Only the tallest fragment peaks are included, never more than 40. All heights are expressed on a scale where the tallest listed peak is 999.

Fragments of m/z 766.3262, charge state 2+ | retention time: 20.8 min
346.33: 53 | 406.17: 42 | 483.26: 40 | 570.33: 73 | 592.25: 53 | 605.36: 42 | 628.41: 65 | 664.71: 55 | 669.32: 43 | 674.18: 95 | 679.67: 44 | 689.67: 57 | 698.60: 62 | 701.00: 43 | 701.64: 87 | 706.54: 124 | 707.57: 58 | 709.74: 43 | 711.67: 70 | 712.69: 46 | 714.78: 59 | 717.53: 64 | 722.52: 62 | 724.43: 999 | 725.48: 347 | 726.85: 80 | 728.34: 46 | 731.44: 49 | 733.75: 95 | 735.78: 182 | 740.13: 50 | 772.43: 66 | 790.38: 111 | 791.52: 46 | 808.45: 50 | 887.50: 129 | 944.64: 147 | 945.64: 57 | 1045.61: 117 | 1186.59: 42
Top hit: GQEGDTGYPGSHGNR (0.99)
Elemental formula: C61H90N22O25; Calculated monoisotopic mass: 1530.6447 Da; Precursor error: -4.5 ppm; Bonds covered: 7 of 14; Measured neutral mass: 1530.638 Da; Order not shown by the fragments: G1-Q2, E3-D5, P9-S11, G13-R15
Ions assigned: y7 = 724.43, y7 isotope = 725.48, y9 = 944.64, y8 = 887.50, y10 = 1045.61, b8-18 = 790.38, y13(2+) = 674.18, b7-17 = 628.41, y9 isotope = 945.64, y3 = 346.33, b8 = 808.45, b12 = 1186.59, y4 = 483.26

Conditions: This sample is of Drosophila melanogaster origin. Proteolysis: trypsin. Peptides were fragmented with CID and the spectra were recorded on LTQ Orbitrap Elite. MS2 resolution: low (0.5 m/z tolerance).